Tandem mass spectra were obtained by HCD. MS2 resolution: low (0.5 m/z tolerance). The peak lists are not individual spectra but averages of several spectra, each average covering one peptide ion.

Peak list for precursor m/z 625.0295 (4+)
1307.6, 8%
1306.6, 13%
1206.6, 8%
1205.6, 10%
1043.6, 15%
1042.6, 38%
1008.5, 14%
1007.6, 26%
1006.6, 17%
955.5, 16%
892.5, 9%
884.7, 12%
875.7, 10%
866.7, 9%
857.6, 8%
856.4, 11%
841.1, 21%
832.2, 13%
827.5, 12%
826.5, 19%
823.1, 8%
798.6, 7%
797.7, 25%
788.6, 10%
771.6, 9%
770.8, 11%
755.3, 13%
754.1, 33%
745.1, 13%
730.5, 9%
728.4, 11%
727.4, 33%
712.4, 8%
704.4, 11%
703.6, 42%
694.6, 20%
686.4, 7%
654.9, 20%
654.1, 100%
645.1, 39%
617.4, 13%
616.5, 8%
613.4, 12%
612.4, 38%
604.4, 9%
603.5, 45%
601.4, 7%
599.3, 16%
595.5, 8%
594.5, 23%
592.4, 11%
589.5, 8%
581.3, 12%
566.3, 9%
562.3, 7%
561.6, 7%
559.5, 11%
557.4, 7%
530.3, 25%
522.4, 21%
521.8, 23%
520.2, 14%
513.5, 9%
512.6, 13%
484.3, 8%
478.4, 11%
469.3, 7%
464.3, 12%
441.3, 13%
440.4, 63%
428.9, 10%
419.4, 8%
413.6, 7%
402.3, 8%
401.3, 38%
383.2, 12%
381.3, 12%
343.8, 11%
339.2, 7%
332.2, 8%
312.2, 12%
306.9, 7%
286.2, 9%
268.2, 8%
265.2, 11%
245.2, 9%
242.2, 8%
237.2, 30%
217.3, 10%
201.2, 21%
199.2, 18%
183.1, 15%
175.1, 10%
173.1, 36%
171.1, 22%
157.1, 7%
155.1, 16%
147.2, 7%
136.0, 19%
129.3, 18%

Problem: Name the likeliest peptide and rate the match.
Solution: EAPTSDESSSTVTYSEVDGDHRK
P(correct): 99%

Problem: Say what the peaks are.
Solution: 654.1 -> y11^2+, 440.4 -> y3, 603.5 -> y10^2+, 703.6 -> y12^2+, 645.1 -> y11-H2O^2+, 612.4 -> y5, 1042.6 -> y9, 173.1 -> a2, 727.4 -> y6, 754.1 -> y13^2+, 797.7 -> y14^2+, 201.2 -> b2, 841.1 -> y15^2+, 136.0 -> Y immonium, 826.5 -> y7, 1006.6 -> y18^2+, 955.5 -> y8, 1043.6 -> y9 isotope, 183.1 -> b2-H2O, 441.3 -> y3 isotope, 1306.6 -> y11, 884.7 -> y16^2+, 613.4 -> y5 isotope, 827.5 -> y7 isotope, 381.3 -> b4-H2O, 478.4 -> y8^2+, 1205.6 -> y10, 712.4 -> b7-H2O, 1307.6 -> y11 isotope, 1206.6 -> y10 isotope, 147.2 -> y1, 601.4 -> b6, 306.9 -> y5^2+

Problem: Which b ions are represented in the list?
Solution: b2 and b6.